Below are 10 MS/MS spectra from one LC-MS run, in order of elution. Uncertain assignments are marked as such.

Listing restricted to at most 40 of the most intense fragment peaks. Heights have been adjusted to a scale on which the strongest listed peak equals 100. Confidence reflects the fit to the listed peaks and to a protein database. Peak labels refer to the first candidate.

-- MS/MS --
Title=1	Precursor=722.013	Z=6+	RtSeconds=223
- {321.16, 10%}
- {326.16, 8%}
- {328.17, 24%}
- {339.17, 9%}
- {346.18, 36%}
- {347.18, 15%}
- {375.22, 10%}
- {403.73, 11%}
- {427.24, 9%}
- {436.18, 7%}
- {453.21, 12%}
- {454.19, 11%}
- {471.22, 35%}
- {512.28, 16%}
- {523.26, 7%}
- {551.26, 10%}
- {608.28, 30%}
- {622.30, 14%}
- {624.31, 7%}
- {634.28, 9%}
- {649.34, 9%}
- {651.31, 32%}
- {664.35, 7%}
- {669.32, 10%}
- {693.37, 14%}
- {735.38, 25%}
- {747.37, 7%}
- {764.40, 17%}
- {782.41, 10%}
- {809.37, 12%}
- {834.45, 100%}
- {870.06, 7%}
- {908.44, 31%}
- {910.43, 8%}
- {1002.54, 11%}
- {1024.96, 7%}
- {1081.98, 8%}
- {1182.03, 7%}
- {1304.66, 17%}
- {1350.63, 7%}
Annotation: no assignments
Assignment: unknown

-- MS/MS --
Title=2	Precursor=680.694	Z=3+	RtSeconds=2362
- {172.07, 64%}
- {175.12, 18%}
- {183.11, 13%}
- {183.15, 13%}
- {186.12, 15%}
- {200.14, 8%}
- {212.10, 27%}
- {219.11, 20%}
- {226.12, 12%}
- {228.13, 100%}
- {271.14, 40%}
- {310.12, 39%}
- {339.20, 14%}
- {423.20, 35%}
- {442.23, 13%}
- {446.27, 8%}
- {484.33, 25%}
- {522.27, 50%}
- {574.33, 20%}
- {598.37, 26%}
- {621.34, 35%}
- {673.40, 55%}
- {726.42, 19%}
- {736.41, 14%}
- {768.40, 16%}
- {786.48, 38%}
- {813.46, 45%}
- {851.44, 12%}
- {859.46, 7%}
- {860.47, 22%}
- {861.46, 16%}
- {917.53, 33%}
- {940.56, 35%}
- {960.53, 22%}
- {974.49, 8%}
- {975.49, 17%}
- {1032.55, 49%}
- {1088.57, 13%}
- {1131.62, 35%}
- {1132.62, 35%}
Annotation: 175.12 = y1; 212.10 = b3++; 310.12 = b2; 423.20 = b3; 484.33 = y4; 522.27 = b4; 598.37 = y5; 621.34 = b5; 726.42 = y6; 768.40 = b6; 813.46 = y7; 851.44 = b7-H2O; 960.53 = y8
Assignment: DH[+57.0215]LVVFTPNFSQNPLVR
ID confidence: very weak, 35%
Could also be: [+57.0215]-DHLVVFTPNFSQNPLVR - very weak, 30%; D[+57.0215]HLVVFTPNFSQNPLVR - very weak, 5%
The peaks do not settle the modification site.

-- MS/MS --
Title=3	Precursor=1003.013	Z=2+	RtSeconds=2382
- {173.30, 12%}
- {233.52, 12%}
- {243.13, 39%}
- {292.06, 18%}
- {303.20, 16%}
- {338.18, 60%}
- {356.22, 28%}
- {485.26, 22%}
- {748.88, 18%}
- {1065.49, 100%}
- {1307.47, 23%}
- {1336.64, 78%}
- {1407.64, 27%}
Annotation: 243.13 = b2; 338.18 = y2; 356.22 = b3; 485.26 = b4; 1065.49 = y9; 1336.64 = y12
Assignment: ELLELAGTLPSN[+0.9840]EAIDYR
ID confidence: moderate, 80%
Could also be: none in contention

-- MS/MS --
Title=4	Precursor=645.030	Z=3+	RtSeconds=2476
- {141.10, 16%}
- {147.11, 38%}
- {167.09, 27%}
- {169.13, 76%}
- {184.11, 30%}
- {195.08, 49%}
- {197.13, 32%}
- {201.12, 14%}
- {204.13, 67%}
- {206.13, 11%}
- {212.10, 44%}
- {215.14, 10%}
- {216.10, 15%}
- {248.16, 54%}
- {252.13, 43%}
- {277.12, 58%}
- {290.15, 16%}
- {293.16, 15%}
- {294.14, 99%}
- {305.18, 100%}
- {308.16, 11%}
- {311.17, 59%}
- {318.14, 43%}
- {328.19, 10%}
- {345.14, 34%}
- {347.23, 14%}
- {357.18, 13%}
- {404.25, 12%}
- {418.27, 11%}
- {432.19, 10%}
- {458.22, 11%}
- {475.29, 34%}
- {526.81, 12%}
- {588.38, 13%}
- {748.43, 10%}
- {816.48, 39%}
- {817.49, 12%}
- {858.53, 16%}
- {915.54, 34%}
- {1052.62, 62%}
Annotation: 169.13 = internal PV-CO; 184.11 = a2; 195.08 = b2-NH3; 197.13 = internal PV; 201.12 = internal VT; 204.13 = y1; 212.10 = b2; 216.10 = internal TN; 293.16 = b3-H2O; 294.14 = b3-NH3; 305.18 = y2; 311.17 = b3; 328.19 = internal VDL; 345.14 = internal TNE; 357.18 = internal NEL; 404.25 = y3; 458.22 = internal TNEL; 475.29 = y4; 526.81 = y9++; 588.38 = y5; 816.48 = y7; 817.49 = y7 M+1; 915.54 = y8; 1052.62 = y9
Assignment: NPVTNELIHVDLLAVTK[+57.0215]
ID confidence: weak, 60%
Could also be: none in contention

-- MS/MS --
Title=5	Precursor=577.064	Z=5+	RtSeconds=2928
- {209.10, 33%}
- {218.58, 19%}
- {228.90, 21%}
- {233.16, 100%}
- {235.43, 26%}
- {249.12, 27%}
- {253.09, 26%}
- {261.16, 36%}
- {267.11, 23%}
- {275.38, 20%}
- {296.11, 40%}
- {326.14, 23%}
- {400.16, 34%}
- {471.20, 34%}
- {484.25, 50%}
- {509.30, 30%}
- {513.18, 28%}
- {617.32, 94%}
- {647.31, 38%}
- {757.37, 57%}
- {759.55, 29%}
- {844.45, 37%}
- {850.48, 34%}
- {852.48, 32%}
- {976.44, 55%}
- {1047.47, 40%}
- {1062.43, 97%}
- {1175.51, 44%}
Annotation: 296.11 = a2; 326.14 = internal THS; 400.16 = internal FDH; 471.20 = internal FDHA; 484.25 = y4; 647.31 = y5; 976.44 = y8; 1047.47 = y9; 1062.43 = b10; 1175.51 = b11
Assignment: C[+57.0215]YTHSLDGAGLFLFDHAAEEYEHAK
ID confidence: strong, 90%
Could also be: none in contention
Modifications: carbamidomethylation on C1 | Molecular formula: C129H181N33O41S | Backbone bonds with an ion: 6 of 24 | Source protein: Bacterial non-heme ferritin (ftnA, P52093) | Organism: Helicobacter pylori | Cleavage: one end was not made by the enzyme

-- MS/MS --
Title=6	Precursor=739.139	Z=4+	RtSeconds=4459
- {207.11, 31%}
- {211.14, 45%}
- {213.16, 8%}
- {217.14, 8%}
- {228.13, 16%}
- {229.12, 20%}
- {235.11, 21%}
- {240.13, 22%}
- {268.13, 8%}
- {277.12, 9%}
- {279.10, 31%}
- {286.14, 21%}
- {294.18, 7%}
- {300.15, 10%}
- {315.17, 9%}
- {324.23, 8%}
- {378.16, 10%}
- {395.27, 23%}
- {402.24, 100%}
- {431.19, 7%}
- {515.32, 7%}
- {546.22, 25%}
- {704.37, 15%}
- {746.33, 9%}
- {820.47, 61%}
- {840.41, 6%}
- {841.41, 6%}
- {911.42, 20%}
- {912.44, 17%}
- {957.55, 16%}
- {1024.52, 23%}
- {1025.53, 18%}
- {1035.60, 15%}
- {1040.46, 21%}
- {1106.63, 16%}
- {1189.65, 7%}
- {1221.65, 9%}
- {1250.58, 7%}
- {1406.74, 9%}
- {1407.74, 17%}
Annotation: 207.11 = internal SF-CO; 211.14 = internal PI; 228.13 = internal LN; 229.12 = internal DL; 235.11 = internal SF; 268.13 = b3-H2O; 277.12 = internal FE; 279.10 = internal YD; 286.14 = b3; 324.23 = internal PIL; 378.16 = internal VYD; 395.27 = internal PILA; 402.24 = y4; 431.19 = b4-H2O; 515.32 = y5; 546.22 = b5-H2O; 746.33 = b7-H2O; 820.47 = y8; 911.42 = b8; 912.44 = b8 M+1; 957.55 = y19++; 1035.60 = y10; 1040.46 = b9; 1106.63 = y11; 1221.65 = y12; 1250.58 = b11; 1406.74 = y14
Assignment: EGVYDLSFEPILALNAN[+0.9840]ASKPHALPSAK
ID confidence: moderate, 75%
Could also be: EGVYDLSFEPILALN[+0.9840]ANASKPHALPSAK - very weak, 15%
The peaks do not settle the modification site.
Source protein: Aminopeptidase HP_1037 (HP_1037, O25681) | Organism: Helicobacter pylori

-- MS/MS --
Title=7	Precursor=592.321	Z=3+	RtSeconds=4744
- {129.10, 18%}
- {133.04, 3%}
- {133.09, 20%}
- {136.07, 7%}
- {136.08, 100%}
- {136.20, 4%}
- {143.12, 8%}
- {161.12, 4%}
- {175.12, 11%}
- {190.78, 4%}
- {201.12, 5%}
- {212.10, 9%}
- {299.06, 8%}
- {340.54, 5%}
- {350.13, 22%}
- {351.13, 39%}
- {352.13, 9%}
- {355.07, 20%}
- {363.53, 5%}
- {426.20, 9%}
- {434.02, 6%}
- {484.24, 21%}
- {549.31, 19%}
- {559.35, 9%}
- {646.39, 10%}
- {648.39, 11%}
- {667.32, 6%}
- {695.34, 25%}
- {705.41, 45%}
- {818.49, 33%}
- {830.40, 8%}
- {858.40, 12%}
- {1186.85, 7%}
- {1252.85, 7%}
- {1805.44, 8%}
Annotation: 129.10 = a1; 136.08 = immonium Y; 175.12 = y1; 212.10 = internal PN; 484.24 = b4; 549.31 = y4; 648.39 = y5; 695.34 = b6; 705.41 = y6; 818.49 = y7; 830.40 = a7; 858.40 = b7
Assignment: [+57.0215]-VPETPNYVLGVFNLR
ID confidence: moderate, 65%
Could also be: none in contention

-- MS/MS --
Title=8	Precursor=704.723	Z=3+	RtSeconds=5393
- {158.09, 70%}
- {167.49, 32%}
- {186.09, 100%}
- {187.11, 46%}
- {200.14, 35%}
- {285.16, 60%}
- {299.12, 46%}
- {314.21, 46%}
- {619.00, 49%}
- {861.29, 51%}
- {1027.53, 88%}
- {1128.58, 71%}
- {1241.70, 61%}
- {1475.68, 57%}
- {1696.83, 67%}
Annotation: 158.09 = a2; 186.09 = b2; 187.11 = internal VS; 285.16 = b3; 314.21 = internal SLL; 1027.53 = y9; 1128.58 = y10; 1241.70 = y11
Assignment: NAVSVSSLLLTTEATVHEIK
ID confidence: strong, 90%
Could also be: none in contention
Modifications: none | Molecular formula: C92H158N24O32 | Backbone bonds with an ion: 5 of 19 | Source protein: Chaperonin GroEL (groEL, P42383) | Organism: Helicobacter pylori | Cleavage: one end was not made by the enzyme

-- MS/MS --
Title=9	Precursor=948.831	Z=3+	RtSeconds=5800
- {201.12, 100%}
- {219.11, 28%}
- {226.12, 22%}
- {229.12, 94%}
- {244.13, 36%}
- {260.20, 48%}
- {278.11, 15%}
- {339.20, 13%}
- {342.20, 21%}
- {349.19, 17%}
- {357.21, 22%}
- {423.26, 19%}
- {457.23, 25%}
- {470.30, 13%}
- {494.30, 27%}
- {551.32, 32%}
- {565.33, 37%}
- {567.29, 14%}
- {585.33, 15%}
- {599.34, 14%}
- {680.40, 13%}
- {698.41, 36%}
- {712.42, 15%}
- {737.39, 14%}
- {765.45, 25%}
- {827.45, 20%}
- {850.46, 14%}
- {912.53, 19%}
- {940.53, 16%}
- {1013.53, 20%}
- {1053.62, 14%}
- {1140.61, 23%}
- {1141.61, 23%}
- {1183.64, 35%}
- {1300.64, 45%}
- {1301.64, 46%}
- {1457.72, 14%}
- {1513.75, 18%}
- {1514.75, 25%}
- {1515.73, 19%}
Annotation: 201.12 = a2; 229.12 = b2; 244.13 = internal DK; 260.20 = y2; 342.20 = b3; 357.21 = internal LDK; 423.26 = y3; 457.23 = b4; 470.30 = internal ILDK; 551.32 = y4; 585.33 = b5; 680.40 = b6-H2O; 698.41 = b6; 737.39 = y6; 827.45 = b7; 850.46 = y7; 912.53 = a8; 940.53 = b8; 1013.53 = y8; 1053.62 = b9; 1183.64 = y10
Assignment: DILDKIELIGNENH[+57.0215]GLYLADQYIK
ID confidence: weak, 60%
Could also be: DILDKIELIGNE[+57.0215]NHGLYLADQYIK - very weak, 10%
The peaks do not settle the modification site.

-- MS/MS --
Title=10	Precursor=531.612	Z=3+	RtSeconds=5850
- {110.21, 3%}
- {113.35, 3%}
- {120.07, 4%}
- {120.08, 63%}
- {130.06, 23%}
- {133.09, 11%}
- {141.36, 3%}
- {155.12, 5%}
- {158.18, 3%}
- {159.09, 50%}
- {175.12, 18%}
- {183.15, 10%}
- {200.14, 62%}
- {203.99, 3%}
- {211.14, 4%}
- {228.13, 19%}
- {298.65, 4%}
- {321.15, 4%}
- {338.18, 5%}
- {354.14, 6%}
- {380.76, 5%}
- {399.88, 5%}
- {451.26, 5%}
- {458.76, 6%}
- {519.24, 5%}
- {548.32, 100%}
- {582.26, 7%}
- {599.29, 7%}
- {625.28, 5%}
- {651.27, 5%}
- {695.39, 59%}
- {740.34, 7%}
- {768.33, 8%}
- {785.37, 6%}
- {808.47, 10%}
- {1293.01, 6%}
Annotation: 120.08 = immonium F; 159.09 = immonium W; 175.12 = y1; 183.15 = internal PI-CO; 200.14 = a2; 211.14 = internal PI; 228.13 = b2; 321.15 = y2-NH3; 338.18 = y2; 451.26 = y3; 548.32 = y4; 582.26 = b6-NH3; 599.29 = b6; 695.39 = y5; 768.33 = b7-NH3; 785.37 = b7; 808.47 = y6
Assignment: [+57.0215]-GIADGQWLFPIYR
ID confidence: moderate, 70%
Could also be: none in contention

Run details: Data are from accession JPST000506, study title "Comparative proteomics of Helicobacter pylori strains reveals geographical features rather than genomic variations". The sample: organism: Helicobacter pylori. Protease used: trypsin.